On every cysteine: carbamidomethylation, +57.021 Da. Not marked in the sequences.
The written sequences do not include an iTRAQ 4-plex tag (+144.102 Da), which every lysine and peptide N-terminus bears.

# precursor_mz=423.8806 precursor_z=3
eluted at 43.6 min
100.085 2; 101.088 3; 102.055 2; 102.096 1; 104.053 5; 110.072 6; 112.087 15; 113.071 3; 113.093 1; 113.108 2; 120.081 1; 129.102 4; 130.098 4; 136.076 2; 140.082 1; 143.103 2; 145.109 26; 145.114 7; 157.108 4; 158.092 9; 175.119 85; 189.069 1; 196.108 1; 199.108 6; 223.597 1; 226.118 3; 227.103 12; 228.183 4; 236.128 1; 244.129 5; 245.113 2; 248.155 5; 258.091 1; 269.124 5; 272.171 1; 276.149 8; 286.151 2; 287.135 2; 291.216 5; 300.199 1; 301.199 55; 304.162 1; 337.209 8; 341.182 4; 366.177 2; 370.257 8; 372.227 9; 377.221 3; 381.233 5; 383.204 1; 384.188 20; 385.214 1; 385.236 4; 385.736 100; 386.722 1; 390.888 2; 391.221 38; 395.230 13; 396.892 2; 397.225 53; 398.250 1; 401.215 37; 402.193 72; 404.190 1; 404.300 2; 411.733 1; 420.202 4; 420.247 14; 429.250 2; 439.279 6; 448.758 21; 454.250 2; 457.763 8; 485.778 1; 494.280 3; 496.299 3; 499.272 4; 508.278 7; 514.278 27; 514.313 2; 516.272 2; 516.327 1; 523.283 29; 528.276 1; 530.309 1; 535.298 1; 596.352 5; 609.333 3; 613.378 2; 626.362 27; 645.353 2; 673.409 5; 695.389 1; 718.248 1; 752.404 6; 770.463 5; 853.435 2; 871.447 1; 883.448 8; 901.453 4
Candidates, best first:
1. MGS[Phospho]PKPER: almost certain, 99%
PTMs: phosphorylation on S3; Elemental formula: C45[13C]6H89N14[15N]2O17PS; Precursor error: +0.6 ppm; Intensity explained: 58%; Bond coverage: 6 of 7; From protein: Zinc finger CCCH domain-containing protein 18 (Zc3h18, Q0P678); Organism: Mus musculus; Order not shown by the fragments: G2-S3
Annotated peaks:
ion	m/z
y5 2+	385.736
y1	175.119
b3-H3PO4	402.193
precursor-H3PO4 3+	391.221
y3	401.215
intact tag	145.109
y7-H3PO4 2+	448.758
y3-NH3	384.188
imm(R-NH3)	112.087
y6-H3PO4 2+	420.247
PE internal	227.103
y1-NH3	158.092
y4 2+	337.209
PK internal	370.257
b1	276.149
PE-CO internal	199.108
a1	248.155
y4	673.409
PKPE internal	596.352
imm(M)	104.053
y5	770.463
b7-H3PO4 2+	499.272
y1-H2O	157.108
y5-NH3 2+	377.221
imm(E)	102.055
y2-NH3	287.135
y2-H2O	286.151
y3-H2O	383.204
y2	304.162

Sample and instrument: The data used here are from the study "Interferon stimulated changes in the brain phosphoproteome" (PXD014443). Organism of origin: Mus musculus. Recorded for this sample: material: primary astrocytes; extract: singly phosphorylated peptides; fraction: 2. The enzyme used for digestion was trypsin. Data acquired on Q Exactive.